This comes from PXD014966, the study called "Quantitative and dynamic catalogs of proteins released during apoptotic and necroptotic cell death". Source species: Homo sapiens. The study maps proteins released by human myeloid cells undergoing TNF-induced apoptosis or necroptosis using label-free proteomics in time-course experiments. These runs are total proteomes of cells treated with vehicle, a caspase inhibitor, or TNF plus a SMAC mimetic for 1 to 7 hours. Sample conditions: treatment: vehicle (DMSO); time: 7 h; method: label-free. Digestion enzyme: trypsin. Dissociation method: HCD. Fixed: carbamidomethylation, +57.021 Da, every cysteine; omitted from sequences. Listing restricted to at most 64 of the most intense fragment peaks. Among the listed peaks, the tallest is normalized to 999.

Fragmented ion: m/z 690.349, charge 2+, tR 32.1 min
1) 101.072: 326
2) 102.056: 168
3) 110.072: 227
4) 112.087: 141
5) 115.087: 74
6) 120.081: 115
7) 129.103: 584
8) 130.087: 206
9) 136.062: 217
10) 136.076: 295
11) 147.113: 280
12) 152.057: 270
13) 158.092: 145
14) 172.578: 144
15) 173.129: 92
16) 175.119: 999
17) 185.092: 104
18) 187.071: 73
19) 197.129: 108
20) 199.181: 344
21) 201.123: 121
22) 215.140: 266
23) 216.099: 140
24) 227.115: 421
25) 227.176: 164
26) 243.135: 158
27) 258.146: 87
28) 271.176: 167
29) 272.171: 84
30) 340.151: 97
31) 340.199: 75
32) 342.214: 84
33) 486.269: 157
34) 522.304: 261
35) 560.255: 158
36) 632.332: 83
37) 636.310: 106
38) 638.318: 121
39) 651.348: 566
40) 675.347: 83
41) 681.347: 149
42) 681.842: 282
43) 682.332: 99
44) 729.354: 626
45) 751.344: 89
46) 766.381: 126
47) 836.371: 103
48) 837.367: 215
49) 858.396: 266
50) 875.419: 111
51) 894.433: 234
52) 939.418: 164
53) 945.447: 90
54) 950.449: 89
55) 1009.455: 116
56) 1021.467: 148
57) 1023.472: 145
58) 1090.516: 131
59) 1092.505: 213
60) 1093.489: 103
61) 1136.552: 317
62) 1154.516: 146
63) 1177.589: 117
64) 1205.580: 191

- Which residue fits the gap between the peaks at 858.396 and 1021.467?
  Between the peaks lies a gap of 163.071, matching tyrosine (Y), for which the residue mass is 163.063.

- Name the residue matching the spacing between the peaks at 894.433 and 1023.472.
  It works out to 129.039, which fits glutamate (E) (residue mass 129.043).

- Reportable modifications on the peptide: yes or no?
  No modification to report.

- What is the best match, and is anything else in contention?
  SRLEQDEYALR, probability 99%

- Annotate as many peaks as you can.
  y1 175.119 | b6 729.354 | y5 651.348 | b2-NH3 227.115 | imm(Q) 101.072 | y9 1136.552 | imm(Y) 136.076 | parent-NH3 2+ 681.842 | b7 858.396 | int(LE-CO) 215.140 | y4 522.304 | y7 894.433 | b9 1092.505 | b10 1205.580 | imm(E) 102.056 | y2-NH3 271.176 | int(LE) 243.135 | b4 486.269 | parent-H2O 2+ 681.347 | b8 1021.467 | y1-NH3 158.092 | y8 1023.472 | imm(R-NH3) 112.087 | y6 766.381 | y10-NH3 2+ 638.318 | a10 1177.589 | y3-NH3 342.214 | b3-NH3 340.199

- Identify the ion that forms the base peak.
  The signal at m/z 175.119 corresponds to y1, namely the last residue (R), charge 1+.

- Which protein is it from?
  Trifunctional enzyme subunit beta, mitochondrial (HADHB, P55084), residues 237 to 247.